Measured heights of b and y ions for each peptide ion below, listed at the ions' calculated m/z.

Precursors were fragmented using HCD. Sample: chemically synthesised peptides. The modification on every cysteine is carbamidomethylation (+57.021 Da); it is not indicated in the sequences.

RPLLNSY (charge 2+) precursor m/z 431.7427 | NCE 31
182.081 : 834 "y1"
240.668 : 10 "b4++"
254.161 : 200 "b2"
269.113 : 431 "y2"
297.690 : 17 "b5++"
341.206 : 63 "b6++"
367.245 : 590 "b3"
383.156 : 15 "y3"
480.329 : 746 "b4"
594.372 : 1000 "b5"
681.404 : 444 "b6"

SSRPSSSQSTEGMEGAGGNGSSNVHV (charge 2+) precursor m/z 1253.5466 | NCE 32
255.145 : 1000 "y2"
331.172 : 185 "b3"
354.214 : 107 "y3"
468.257 : 57 "y4"
555.289 : 71 "y5"
602.289 : 47 "b6"
642.321 : 42 "y6"
689.321 : 41 "b7"
699.342 : 90 "y7"
813.385 : 35 "y8"
817.380 : 139 "b8"
870.406 : 79 "y9"
904.412 : 86 "b9"
927.428 : 171 "y10"
932.890 : 41 "b20++"
976.406 : 28 "b21++"
998.465 : 51 "y11"
1005.460 : 111 "b10"
1055.486 : 226 "y12"
1076.943 : 73 "b23++"
1088.464 : 32 "y23++"
1126.478 : 211 "b24++"
1134.502 : 367 "b11"
1166.515 : 57 "y24++"
1184.529 : 82 "y13"
1191.524 : 61 "b12"
1195.007 : 897 "b25++"
1322.564 : 184 "b13"
1372.591 : 134 "y15"
1451.607 : 354 "b14"
1501.634 : 32 "y16"
1508.628 : 79 "b15"
1579.665 : 289 "b16"
1636.687 : 108 "b17"
1689.713 : 38 "y18"
1693.708 : 61 "b18"
1807.751 : 130 "b19"
1864.773 : 45 "b20"
1951.805 : 70 "b21"

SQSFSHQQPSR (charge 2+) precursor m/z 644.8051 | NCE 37
175.119 : 229 "y1"
216.098 : 813 "b2"
303.130 : 232 "b3"
359.204 : 708 "y3"
376.694 : 205 "y6++"
420.210 : 162 "y7++"
487.262 : 319 "y4"
493.744 : 86 "y8++"
537.260 : 235 "y9++"
615.321 : 646 "y5"
752.380 : 565 "y6"
839.412 : 1000 "y7"
986.480 : 330 "y8"
1073.512 : 933 "y9"

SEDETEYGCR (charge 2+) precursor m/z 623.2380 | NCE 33
175.119 : 108 "y1"
217.082 : 616 "b2"
332.109 : 356 "b3"
335.150 : 60 "y2"
392.171 : 431 "y3"
461.151 : 67 "b4"
555.234 : 732 "y4"
562.199 : 28 "b5"
684.277 : 492 "y5"
785.325 : 860 "y6"
914.367 : 369 "y7"
1029.394 : 1000 "y8"
1158.437 : 13 "y9"

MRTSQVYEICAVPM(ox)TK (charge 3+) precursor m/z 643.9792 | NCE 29
147.113 : 490 "y1"
248.160 : 90 "y2"
411.696 : 198 "y7++"
433.713 : 57 "b7++"
468.238 : 191 "y8++"
492.249 : 1000 "y4"
498.234 : 75 "b8++"
554.776 : 54 "b9++"
591.317 : 234 "y5"
604.287 : 208 "b5"
662.354 : 446 "y6"
703.356 : 569 "b6"
822.385 : 554 "y7"
866.419 : 219 "b7"
935.469 : 170 "y8"
995.461 : 826 "b8"
1108.546 : 200 "b9"